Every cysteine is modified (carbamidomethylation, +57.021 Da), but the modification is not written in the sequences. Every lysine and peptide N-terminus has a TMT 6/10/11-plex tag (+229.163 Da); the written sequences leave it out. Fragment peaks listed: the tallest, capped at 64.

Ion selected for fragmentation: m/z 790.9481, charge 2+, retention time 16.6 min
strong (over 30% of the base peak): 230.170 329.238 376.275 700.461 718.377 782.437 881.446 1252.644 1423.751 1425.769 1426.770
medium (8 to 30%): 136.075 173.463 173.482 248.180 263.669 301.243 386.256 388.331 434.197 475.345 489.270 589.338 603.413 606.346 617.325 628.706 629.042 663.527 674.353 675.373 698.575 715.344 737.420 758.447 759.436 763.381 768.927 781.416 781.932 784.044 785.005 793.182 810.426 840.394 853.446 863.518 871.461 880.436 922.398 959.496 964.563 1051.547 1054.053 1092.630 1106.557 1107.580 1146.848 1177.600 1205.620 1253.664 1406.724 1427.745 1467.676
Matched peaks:
376.275: y_1 +K
475.345: y_2 +V
603.413: y_3 +Q
700.461: y_4 +P
863.518: y_5 +Y
964.563: y_6 +T
1092.630: y_7 +Q
1252.644: y_8 +C
329.238: b_1 +V
489.270: b_2 +C
617.325: b_3 +Q
718.377: b_4 +T
881.446: b_5 +Y
1106.557: b_7 +PQ
1205.620: b_8 +V
301.243: a_1
589.338: a_3
853.446: a_5
781.932: p-H2O²⁺
782.437: p-NH3²⁺
136.075: immonium Y
230.170: cleaved tag
Matches:
#1 VCQTYPQVK (very high)
Share of listed intensity explained: 53%
Backbone bonds with an ion: 8 of 8
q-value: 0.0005
Protein: Uridine kinase (CHLRE_16g681850v5, A0A2K3CV13)
Protein positions: 418-426

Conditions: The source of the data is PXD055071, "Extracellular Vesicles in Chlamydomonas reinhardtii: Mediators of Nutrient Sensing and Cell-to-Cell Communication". Source organism: Chlamydomonas reinhardtii. Sample details: material: extracellular vesicles from culture medium. Peptides were generated by digestion with trypsin. The peptide ions were fragmented by HCD; the mass spectrometer was Orbitrap Fusion.